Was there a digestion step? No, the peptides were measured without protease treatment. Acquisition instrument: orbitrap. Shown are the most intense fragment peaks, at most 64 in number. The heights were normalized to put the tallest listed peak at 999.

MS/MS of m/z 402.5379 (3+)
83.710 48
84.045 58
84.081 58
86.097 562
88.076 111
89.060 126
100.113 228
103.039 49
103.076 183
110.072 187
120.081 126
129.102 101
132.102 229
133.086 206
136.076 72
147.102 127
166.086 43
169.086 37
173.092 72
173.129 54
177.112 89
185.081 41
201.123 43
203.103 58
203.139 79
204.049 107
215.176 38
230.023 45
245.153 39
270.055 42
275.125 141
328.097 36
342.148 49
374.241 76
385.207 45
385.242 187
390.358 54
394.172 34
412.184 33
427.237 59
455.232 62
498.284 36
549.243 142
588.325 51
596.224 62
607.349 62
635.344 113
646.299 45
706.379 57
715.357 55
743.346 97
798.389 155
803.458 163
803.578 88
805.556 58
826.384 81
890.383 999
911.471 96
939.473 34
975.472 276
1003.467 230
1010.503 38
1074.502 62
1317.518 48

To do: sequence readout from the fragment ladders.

The precursor's neutral mass is 1204.592 Da, given m/z 402.5379 and charge 3+.

Reading the b ions from the N-terminus, with a proton (1.007) as the start:
b2 275.125: +274.118 = perhaps H + H
b3 412.184: +137.059 = H
b4 549.243: +137.059 = H
b5 646.299: +97.056 = P
b6 743.346: +97.047 = P
b7 890.383: +147.037 = M(+15.99)
b8 1003.467: +113.084 = L/I
b9 1074.502: +71.035 = A
From the end of the b ladder to the whole peptide (MH+, less water): 113.09 = L/I

Combined: <gap 274.118>HHPPM[+15.9949]LAL. These steps give only the mass of each gap. L = Leu or Ile.

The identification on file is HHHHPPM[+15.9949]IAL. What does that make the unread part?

- HH: calculated 274.118, observed 274.118
The peptide's calculated mass is 1204.592 Da.

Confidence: very strong
Peaks accounted for:
mz,ion
86.097,imm(L/I)
110.072,imm(H)
132.102,y_1
203.139,y_2
275.125,b_2
342.148,internal PPM[+15.9949]
394.172,b_3-H2O
412.184,b_3
455.232,internal PPM[+15.9949]I
549.243,b_4
646.299,b_5
715.357,a_6
743.346,b_6
826.384,b_7-CH4SO
890.383,b_7
939.473,b_8-CH4SO
975.472,a_8
1003.467,b_8
1010.503,b_9-CH4SO
1074.502,b_9